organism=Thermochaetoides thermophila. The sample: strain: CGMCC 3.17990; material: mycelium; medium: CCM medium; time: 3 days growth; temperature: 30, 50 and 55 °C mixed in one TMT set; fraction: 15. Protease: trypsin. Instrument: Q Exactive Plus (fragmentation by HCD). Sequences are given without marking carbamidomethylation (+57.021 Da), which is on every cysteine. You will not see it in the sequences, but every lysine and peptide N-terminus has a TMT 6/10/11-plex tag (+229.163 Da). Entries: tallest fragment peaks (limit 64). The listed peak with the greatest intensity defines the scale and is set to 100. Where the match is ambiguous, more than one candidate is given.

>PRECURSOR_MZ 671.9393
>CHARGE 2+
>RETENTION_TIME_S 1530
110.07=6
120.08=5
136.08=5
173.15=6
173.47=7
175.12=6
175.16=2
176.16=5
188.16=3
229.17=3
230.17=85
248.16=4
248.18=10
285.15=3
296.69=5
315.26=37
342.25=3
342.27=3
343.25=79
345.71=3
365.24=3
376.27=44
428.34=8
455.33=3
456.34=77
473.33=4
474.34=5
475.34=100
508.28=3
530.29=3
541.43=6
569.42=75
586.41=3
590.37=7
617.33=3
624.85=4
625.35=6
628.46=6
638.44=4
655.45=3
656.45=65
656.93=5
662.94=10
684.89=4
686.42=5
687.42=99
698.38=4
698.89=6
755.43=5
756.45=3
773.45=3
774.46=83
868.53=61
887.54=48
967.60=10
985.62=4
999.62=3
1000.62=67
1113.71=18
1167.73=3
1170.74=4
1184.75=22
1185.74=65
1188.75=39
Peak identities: 376.27 [y1] | 475.34 [y2] | 590.37 [y3] | 687.42 [y4] | 774.46 [y5] | 887.54 [y6] | 1000.62 [y7] | 343.25 [b1] | 456.34 [b2] | 569.42 [b3] | 656.45 [b4] | 868.53 [b6] | 967.60 [b7] | 756.45 [y5-H2O] | 638.44 [b4-H2O] | 315.26 [a1] | 428.34 [a2] | 541.43 [a3] | 628.46 [a4] | 662.94 [p-H2O++] | 230.17 [intact tag]
Candidate sequences:
  ILLSPDVK (99%)
Modified residues: only the fixed ones; Elemental formula: C57[13C]8H113N11[15N]2O16; Theoretical neutral mass: 1341.8637 Da; Precursor mass error: +0.2 ppm; Intensity explained: 76%; Bond coverage: 7 of 7; From protein: Target of rapamycin complex subunit LST8 (CTHT_0062750, G0SE76); Observed mass: 1341.864 Da; Order taken from the database: none